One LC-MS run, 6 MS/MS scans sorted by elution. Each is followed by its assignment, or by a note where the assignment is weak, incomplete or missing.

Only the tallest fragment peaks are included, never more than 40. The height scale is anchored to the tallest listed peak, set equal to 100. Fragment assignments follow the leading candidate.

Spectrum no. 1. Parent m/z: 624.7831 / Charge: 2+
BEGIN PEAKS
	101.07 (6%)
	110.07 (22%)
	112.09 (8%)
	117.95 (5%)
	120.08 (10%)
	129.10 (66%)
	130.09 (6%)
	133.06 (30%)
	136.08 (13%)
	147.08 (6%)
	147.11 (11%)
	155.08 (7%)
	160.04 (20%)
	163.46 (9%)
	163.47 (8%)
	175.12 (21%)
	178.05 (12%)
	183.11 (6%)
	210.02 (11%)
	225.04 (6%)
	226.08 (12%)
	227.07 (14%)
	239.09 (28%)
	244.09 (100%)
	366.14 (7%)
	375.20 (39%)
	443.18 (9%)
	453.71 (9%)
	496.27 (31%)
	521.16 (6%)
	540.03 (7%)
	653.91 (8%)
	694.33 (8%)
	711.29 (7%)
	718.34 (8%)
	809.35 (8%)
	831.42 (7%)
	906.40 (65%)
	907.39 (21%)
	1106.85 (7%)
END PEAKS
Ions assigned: no assignments
Peptide candidates: no reliable match

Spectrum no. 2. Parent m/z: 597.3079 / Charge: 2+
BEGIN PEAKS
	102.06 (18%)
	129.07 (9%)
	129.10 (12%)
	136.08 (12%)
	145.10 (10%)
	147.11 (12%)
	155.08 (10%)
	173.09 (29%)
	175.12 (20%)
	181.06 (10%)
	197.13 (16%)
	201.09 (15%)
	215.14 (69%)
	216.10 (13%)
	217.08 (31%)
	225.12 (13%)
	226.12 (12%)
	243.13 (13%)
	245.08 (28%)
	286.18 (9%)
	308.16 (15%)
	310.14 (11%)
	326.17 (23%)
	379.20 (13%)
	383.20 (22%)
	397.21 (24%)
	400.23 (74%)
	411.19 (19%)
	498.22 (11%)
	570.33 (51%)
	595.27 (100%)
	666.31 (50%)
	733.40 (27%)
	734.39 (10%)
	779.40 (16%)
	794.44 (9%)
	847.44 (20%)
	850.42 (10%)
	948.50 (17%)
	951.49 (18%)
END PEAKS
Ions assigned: no assignments
Peptide candidates: no peptide assigned

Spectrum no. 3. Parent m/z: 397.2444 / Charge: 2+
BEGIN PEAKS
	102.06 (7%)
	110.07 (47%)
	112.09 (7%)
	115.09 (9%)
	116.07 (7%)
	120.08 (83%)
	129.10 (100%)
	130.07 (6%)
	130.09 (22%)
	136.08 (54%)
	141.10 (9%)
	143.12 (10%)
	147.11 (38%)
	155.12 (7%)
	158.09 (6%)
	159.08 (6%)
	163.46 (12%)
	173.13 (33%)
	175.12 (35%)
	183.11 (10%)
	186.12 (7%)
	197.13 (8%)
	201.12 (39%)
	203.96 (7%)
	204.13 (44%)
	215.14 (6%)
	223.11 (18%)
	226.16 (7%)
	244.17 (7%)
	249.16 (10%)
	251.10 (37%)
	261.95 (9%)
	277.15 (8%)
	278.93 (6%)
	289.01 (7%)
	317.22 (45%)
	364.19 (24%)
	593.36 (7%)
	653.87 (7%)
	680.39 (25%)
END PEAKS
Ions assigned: {"y1 +K": 147.11, "y2 +G": 204.13, "y3 +I": 317.22, "y5 +YI": 593.36, "y6 +S": 680.39, "b2 +IS": 201.12, "b3 +Y": 364.19, "y1-H2O": 129.10, "y1-NH3": 130.09, "y2-H2O": 186.12, "b2-H2O": 183.11, "a2": 173.13, "int(SY-CO)": 223.11, "int(YI-CO)": 249.16, "int(SY)": 251.10, "int(YI)": 277.15, "imm Y": 136.08}
Peptide candidates:
  ISYIIGK | 0.90
Chemical formula: C38H64N8O10
Share of listed intensity explained: 62%
Order not shown by the fragments: none

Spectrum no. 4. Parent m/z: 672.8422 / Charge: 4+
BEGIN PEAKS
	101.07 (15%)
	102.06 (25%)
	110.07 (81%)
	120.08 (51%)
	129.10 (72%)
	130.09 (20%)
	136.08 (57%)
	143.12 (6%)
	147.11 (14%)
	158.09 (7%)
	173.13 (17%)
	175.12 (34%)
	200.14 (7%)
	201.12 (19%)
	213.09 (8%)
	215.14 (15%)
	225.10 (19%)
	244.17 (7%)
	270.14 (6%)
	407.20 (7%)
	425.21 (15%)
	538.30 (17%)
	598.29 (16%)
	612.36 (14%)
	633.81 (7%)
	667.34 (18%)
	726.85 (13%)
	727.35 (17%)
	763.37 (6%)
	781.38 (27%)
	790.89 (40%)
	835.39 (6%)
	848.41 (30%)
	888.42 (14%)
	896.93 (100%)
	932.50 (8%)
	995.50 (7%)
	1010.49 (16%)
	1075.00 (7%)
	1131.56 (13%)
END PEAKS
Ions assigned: no assignments
Peptide candidates: unassigned

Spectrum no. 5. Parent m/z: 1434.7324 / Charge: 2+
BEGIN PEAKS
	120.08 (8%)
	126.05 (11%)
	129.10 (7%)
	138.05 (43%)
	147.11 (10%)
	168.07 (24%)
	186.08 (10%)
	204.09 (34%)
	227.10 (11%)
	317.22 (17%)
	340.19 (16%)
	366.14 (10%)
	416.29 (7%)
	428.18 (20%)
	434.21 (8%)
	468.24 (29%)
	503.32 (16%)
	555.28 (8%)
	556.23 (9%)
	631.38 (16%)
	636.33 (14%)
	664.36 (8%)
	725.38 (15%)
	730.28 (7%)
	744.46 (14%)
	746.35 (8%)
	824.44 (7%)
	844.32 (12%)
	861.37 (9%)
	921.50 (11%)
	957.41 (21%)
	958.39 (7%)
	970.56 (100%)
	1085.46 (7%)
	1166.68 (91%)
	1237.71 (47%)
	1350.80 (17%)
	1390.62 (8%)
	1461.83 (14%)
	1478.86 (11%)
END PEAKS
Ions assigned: {"y1 +K": 147.11, "y3 +AV": 317.22, "y4 +V": 416.29, "y5 +S": 503.32, "y6 +Q": 631.38, "y7 +I": 744.46, "y9 +PE": 970.56, "y11 +PV": 1166.68, "y12 +A": 1237.71, "y13 +L": 1350.80, "y14 +Q": 1478.86, "b4": 434.21, "b7 +PSQ": 746.35, "b8 +D": 861.37, "y1-H2O": 129.10, "y14-NH3": 1461.83, "int(PE)": 227.10, "int(PEI)": 340.19, "int(PSQD)": 428.18, "int(PEIQ)": 468.24, "int(PEIQS)": 555.28, "int(PSQDQ)": 556.23, "int(PVPEIQ)": 664.36, "int(PSQDQC[+71.0371])": 730.28, "imm F": 120.08}
Peptide candidates:
  ATFNPSQDQC[+71.0371]NIQLAPVPEIQSVAVK | 0.90
Source protein: Podocalyxin (PODXL, A0A8D0XBD5)

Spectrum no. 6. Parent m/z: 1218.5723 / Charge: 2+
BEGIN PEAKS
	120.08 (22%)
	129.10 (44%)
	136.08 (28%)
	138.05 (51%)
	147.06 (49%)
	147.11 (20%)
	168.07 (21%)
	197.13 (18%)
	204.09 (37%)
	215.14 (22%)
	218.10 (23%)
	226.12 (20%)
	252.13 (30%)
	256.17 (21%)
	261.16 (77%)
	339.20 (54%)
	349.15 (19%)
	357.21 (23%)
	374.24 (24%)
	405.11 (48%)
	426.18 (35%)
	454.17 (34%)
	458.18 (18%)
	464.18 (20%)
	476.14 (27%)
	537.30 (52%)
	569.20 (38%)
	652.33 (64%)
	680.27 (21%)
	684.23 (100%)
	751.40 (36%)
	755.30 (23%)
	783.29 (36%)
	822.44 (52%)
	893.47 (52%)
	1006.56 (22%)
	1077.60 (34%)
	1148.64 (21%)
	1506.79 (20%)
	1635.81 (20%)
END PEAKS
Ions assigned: {"y1 +K": 147.11, "y2 +N": 261.16, "y3 +I": 374.24, "y4 +Y": 537.30, "y5 +D": 652.33, "y6 +V": 751.40, "y7 +A": 822.44, "y8 +A": 893.47, "y9 +L": 1006.56, "y10 +A": 1077.60, "y11 +A": 1148.64, "y14 +TEQ": 1506.79, "y15 +E": 1635.81, "y1-H2O": 129.10, "y3-NH3": 357.21, "b4-H2O": 454.17, "b5-H2O": 569.20, "b6-H2O": 684.23, "b7-H2O": 783.29, "int(AAL)": 256.17, "int(C[+71.0371]DD)": 405.11, "imm Y": 136.08}
Peptide candidates:
  EPAC[+71.0371]DDVETEQAALAAVDYINK | 0.90

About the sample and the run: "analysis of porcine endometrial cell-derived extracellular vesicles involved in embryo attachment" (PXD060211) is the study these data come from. Species of origin: Sus scrofa domesticus. Recorded for this sample: strain: primary endometrial cells; material: extracellular vesicles from cell culture medium; medium: DMEM without fetal bovine serum. Digestion was done with trypsin. Analysis was carried out on Q Exactive.